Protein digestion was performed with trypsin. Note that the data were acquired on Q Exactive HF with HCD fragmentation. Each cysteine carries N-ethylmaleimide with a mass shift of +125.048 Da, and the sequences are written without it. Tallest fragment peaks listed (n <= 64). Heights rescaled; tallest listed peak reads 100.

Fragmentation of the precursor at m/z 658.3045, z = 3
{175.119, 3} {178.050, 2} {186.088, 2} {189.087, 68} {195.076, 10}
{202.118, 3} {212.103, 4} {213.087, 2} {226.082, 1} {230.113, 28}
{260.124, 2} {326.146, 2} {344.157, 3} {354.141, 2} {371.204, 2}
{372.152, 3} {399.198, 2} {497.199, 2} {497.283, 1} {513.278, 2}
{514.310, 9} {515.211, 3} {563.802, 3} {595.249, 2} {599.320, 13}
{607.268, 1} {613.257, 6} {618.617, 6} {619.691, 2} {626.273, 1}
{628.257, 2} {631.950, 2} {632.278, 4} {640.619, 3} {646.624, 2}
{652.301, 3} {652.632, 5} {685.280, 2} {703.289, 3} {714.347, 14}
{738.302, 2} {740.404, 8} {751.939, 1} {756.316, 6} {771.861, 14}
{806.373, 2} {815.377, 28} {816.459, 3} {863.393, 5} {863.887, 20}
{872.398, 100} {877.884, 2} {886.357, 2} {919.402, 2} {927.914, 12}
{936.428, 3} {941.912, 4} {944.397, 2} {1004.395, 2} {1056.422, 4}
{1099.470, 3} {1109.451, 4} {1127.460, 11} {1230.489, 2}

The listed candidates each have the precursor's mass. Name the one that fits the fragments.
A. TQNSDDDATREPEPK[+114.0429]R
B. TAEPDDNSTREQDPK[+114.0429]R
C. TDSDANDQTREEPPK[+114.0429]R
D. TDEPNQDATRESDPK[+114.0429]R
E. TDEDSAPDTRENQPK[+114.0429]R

A

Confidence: secure
Identified fragments: 175.12 = y1, 514.31 = y3, 740.40 = y5, 513.28 = y7^2, 563.80 = y8^2, 599.32 = y9^2, 714.35 = y11^2, 771.86 = y12^2, 815.38 = y13^2, 872.40 = y14^2, 936.43 = y15^2, 230.11 = b2, 344.16 = b3, 497.28 = y3-NH3, 806.37 = y13-H2O^2, 863.39 = y14-H2O^2, 863.89 = y14-NH3^2, 927.91 = y15-NH3^2, 212.10 = b2-H2O, 213.09 = b2-NH3, 326.15 = b3-H2O, 202.12 = a2, 652.30 = p-H2O^3, 652.63 = p-NH3^3